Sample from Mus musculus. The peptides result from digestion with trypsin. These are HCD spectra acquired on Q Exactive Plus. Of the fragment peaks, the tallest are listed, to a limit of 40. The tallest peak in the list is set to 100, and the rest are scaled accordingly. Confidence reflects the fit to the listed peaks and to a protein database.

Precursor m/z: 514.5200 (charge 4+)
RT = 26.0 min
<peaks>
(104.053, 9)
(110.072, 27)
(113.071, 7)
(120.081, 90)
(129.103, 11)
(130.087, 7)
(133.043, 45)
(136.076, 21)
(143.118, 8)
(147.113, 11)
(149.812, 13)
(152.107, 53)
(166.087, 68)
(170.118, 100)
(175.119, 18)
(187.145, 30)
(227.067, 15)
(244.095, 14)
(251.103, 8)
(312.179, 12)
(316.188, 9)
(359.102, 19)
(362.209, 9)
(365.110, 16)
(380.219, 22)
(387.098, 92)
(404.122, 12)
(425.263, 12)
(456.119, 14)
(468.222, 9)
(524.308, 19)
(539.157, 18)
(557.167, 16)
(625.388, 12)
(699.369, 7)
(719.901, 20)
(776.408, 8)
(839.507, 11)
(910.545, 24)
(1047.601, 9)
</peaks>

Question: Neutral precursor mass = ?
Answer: 2054.051 Da, from (m/z − 1.00728) × 4.

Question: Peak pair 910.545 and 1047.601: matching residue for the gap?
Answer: The observed gap, 137.056, agrees with the residue mass of histidine (H), 137.059.

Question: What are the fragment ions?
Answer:
175.119 → y1 +R
312.179 → y2 +H
425.263 → y3 +I
625.388 → y5 +SI
839.507 → y6 +K[hydroxyisobutyryl]
910.545 → y7 +A
1047.601 → y8 +H
524.308 → y8++
719.901 → y11++ +DYL
776.408 → y12-H2O++
468.222 → b5-H2O
104.053 → Imm-M
110.072 → Imm-H
136.076 → Imm-Y

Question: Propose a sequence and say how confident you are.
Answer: {"QTAQGMDYLHAK[hydroxyisobutyryl]SIIHR": "90%"}

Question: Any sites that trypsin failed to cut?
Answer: No missed cleavages.

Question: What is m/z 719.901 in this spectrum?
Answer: m/z 719.901: y11++, the last 11 residues (DYLHAKSIIHR), charge 2+.

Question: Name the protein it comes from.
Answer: Serine/threonine-protein kinase B-raf (Braf, P28028), residues 544 to 560.

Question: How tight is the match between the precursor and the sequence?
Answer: Using the theoretical m/z of 514.5165, one obtains an error of +6.9 ppm.